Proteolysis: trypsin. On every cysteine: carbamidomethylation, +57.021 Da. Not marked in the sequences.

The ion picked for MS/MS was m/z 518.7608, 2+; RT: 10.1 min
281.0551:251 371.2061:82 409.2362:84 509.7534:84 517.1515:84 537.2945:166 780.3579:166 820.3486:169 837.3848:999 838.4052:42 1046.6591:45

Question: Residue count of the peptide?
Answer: Its length is 9 residues.

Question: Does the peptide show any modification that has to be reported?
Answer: No modifications to list.

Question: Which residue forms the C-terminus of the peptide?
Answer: Arginine, written R.

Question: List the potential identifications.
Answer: AKGNEQSFR
Est. probability: 0.99
Other possibilities: nothing close

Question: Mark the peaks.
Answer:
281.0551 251 ?
371.2061 82 b4
409.2362 84 ?
509.7534 84 parent-18^2+
517.1515 84 ?
537.2945 166 y4
780.3579 166 y6
820.3486 169 y7-17
837.3848 999 y7
838.4052 42 ?
1046.6591 45 ?

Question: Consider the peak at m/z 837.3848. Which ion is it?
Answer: Identity of m/z 837.3848: y7 - the last 7 residues (GNEQSFR), charge 1+.

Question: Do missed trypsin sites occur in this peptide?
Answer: The enzyme failed to cut after K2, giving a count of 1.

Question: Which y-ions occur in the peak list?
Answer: y4, y6 and y7.